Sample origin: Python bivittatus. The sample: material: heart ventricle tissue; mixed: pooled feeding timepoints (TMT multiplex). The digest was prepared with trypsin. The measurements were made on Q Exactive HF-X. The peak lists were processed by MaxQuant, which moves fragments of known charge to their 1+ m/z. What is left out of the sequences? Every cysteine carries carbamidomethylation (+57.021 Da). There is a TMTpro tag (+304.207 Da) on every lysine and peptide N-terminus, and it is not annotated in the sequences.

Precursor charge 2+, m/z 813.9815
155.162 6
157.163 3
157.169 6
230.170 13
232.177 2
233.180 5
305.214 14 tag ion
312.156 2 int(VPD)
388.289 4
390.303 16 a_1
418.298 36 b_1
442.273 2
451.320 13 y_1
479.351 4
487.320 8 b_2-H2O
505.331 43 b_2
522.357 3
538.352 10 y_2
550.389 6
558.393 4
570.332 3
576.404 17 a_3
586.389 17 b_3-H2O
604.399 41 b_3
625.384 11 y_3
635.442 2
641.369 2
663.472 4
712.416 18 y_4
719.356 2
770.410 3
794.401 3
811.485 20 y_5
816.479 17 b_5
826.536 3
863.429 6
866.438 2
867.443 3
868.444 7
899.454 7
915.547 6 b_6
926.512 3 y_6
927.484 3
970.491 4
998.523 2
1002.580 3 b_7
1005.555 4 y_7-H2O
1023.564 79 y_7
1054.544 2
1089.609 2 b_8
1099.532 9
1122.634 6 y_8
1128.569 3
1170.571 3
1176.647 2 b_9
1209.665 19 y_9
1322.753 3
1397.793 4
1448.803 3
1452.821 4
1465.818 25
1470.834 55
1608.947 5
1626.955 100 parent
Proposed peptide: ISVPDVSSSK (99%)
Modified residues: only the fixed ones
Mass error: -0.1 ppm
Explained intensity: 69%
Bond coverage: 9 of 9
Source protein: Titin (TTN, A0A9F5I8Y1)
Measured neutral mass: 1625.948 Da